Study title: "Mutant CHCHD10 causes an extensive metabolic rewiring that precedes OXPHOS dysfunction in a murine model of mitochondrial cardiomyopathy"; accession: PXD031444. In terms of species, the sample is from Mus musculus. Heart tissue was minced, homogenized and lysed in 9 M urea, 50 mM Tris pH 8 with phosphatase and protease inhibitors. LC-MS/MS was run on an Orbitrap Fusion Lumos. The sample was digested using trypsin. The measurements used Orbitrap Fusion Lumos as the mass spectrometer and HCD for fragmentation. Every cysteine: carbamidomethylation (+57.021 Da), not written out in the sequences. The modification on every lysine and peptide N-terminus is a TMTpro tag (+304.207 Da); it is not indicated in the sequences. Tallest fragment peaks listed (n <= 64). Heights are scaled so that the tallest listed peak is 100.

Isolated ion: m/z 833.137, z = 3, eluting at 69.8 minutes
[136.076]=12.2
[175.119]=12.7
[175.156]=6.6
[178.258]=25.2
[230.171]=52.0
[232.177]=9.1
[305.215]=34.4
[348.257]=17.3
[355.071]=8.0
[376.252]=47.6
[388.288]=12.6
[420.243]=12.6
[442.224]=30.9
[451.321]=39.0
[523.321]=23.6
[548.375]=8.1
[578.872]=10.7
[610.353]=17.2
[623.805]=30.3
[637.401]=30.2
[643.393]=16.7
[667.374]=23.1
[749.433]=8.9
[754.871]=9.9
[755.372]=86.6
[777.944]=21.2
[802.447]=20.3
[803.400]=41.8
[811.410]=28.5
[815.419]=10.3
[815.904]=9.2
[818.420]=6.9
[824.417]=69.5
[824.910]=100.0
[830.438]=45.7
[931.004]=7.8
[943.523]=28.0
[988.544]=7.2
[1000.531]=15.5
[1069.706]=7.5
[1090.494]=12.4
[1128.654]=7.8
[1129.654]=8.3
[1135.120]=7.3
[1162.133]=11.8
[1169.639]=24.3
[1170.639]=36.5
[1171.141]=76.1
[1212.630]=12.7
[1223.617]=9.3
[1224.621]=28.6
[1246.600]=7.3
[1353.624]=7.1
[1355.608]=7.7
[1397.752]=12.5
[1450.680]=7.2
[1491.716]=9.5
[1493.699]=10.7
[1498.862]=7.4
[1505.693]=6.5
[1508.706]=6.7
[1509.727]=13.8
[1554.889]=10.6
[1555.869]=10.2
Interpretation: AFSGYLGPDESKWK
Confidence in the match: 0.99
Modifications: only the fixed ones | Theoretical neutral mass: 2496.3834 Da | Intensity explained: 32% | Bonds covered: 12 of 13 | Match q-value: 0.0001 | Protein: S-formylglutathione hydrolase (Esd, Q9R0P3) | Residues: 187-200 | Taxon: Mus musculus | Residues the ladder does not order: P8-D9
Fragment annotation:
[136.076]=12.2 immonium Y
[175.119]=12.7 ?
[175.156]=6.6 ?
[178.258]=25.2 ?
[230.171]=52.0 ?
[232.177]=9.1 ?
[305.215]=34.4 whole tag
[348.257]=17.3 a1
[355.071]=8.0 ?
[376.252]=47.6 b1
[388.288]=12.6 ?
[420.243]=12.6 ?
[442.224]=30.9 ?
[451.321]=39.0 y1
[523.321]=23.6 b2
[548.375]=8.1 ?
[578.872]=10.7 y4++
[610.353]=17.2 b3
[623.805]=30.3 ?
[637.401]=30.2 y2
[643.393]=16.7 y5++
[667.374]=23.1 b4
[749.433]=8.9 y7++
[754.871]=9.9 ?
[755.372]=86.6 ?
[777.944]=21.2 y8++
[802.447]=20.3 a5
[803.400]=41.8 ?
[811.410]=28.5 ?
[815.419]=10.3 ?
[815.904]=9.2 ?
[818.420]=6.9 ?
[824.417]=69.5 ?
[824.910]=100.0 ?
[830.438]=45.7 b5
[931.004]=7.8 b12++
[943.523]=28.0 b6
[988.544]=7.2 ?
[1000.531]=15.5 ?
[1069.706]=7.5 y3
[1090.494]=12.4 ?
[1128.654]=7.8 ?
[1129.654]=8.3 ?
[1135.120]=7.3 ?
[1162.133]=11.8 ?
[1169.639]=24.3 ?
[1170.639]=36.5 ?
[1171.141]=76.1 ?
[1212.630]=12.7 b9
[1223.617]=9.3 ?
[1224.621]=28.6 ?
[1246.600]=7.3 ?
[1353.624]=7.1 ?
[1355.608]=7.7 ?
[1397.752]=12.5 ?
[1450.680]=7.2 ?
[1491.716]=9.5 ?
[1493.699]=10.7 ?
[1498.862]=7.4 ?
[1505.693]=6.5 ?
[1508.706]=6.7 ?
[1509.727]=13.8 ?
[1554.889]=10.6 y8
[1555.869]=10.2 ?